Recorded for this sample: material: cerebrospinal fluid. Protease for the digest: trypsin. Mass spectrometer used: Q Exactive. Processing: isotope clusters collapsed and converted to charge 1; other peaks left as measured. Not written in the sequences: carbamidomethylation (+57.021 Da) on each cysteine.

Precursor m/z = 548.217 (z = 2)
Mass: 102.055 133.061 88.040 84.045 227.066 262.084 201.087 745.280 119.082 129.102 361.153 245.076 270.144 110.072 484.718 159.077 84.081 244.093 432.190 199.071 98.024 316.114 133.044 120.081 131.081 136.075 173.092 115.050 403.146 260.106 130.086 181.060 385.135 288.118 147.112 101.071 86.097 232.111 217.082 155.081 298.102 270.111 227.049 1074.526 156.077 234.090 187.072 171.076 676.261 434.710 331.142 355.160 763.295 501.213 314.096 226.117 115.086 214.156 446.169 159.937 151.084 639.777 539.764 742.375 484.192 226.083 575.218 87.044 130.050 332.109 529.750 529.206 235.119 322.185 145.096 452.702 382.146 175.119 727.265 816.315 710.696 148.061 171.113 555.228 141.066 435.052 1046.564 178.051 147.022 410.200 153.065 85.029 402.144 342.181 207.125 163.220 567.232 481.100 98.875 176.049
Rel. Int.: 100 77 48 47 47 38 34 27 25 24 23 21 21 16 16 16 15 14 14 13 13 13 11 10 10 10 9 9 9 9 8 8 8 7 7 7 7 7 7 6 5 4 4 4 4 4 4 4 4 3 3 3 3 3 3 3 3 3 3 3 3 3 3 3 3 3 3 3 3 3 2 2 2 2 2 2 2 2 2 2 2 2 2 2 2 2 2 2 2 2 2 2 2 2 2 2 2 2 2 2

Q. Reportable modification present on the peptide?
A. Nope.

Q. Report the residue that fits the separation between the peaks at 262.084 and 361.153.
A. gap=99.069; residue=valine (V); residue mass=99.068

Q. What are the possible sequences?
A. TCVADESAEN [99%]

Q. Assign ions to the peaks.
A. imm E-H2O at 84.045, imm D at 88.040, imm E at 102.055, y1-H2O at 115.050, imm C(cam) at 133.044, y1 at 133.061, a2 at 234.090, y2-H2O at 244.093, y2-NH3 at 245.076, b2 at 262.084, ESA internal at 288.118, DES-H2O internal at 314.096, y3-NH3 at 316.114, CVA internal at 331.142, DES internal at 332.109, b3 at 361.153, y4-NH3 at 403.146, b4 at 432.190, CVAD internal at 446.169, b5-H2O at 529.206, b6 at 676.261, b7-H2O at 745.280, b7 at 763.295, b8-H2O at 816.315